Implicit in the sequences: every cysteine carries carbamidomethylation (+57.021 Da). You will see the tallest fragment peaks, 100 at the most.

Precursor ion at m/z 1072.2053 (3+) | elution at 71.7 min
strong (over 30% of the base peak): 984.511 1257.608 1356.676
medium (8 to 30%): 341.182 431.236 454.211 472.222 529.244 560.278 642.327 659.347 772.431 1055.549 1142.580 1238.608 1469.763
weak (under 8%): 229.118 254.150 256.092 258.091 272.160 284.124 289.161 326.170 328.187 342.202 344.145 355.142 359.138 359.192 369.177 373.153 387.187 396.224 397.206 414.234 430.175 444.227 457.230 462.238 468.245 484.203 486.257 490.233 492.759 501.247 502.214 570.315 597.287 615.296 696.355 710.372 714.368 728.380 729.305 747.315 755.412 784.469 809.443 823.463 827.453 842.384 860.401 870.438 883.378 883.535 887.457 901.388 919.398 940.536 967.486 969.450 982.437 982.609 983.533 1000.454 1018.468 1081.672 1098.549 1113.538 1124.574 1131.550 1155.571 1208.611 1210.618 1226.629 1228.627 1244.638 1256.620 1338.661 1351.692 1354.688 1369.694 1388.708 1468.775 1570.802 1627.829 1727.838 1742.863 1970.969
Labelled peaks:
289.161  y2 +NR
431.236  y4 +AA
560.278  y5 +E
659.347  y6 +V
772.431  y7 +I
887.457  y8 +D
444.227  y8^2
984.511  y9 +P
492.759  y9^2
1055.549  y10 +A
1142.580  y11 +S
1257.608  y12 +D
1356.676  y13 +V
1469.763  y14 +L
1570.802  y15 +T
1627.829  y16 +G
1742.863  y17 +D
1970.969  y19 +DL
272.160  b3 +ATV
359.192  b4 +S
490.233  b5 +M
747.315  b7 +PC
919.398  b9 +TA
1018.468  b10 +V
1131.550  b11 +L
1244.638  b12 +I
870.438  y8-17
967.486  y9-17
1124.574  y11-18
1338.661  y13-18
254.150  b3-18
341.182  b4-18
472.222  b5-18
729.305  b7-18
901.388  b9-18
1000.454  b10-18
1113.538  b11-18
1226.629  b12-18
1727.838  b17-18
462.238  a5
229.118  ID internal
258.091  PC internal
284.124  APD internal
326.170  PDI internal
328.187  LVD internal
342.202  LID internal
344.145  DLD internal
359.138  PCT internal
387.187  LDGT internal
397.206  APDI internal
430.175  PCTA internal
457.230  IDLD internal
529.244  PCTAV internal
642.327  PCTAVL internal
Likeliest peptide: ATVSMPCTAVLIDLDGTLVDSAPDIVEAANR
Confidence in the match: 99%
PTMs: only the fixed ones
Bond coverage: 23 of 30
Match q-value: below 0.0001
Order not shown by the fragments: A1-V3, P6-C7, T8-A9, D13-L14, N30-R31

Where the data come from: Sample source (organism): Cupriavidus necator H16. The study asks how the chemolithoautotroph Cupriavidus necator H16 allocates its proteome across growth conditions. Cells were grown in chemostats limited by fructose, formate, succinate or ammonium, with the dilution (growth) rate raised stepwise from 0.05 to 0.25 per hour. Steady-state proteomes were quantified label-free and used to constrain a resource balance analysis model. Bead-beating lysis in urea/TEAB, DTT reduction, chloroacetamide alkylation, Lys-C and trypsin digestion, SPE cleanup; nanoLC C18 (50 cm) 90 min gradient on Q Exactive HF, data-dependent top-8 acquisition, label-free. Experimental condition: strain: H16 (DSM 428); genome: GCA_000009285.2; material: whole cells; setting: chemostat steady state; medium: minimal medium, ammonium limitation (fructose carbon source); dilution rate: 0.25 per hour. Digestion enzyme: trypsin. Tandem mass spectra were obtained on Q Exactive HF by means of HCD fragmentation.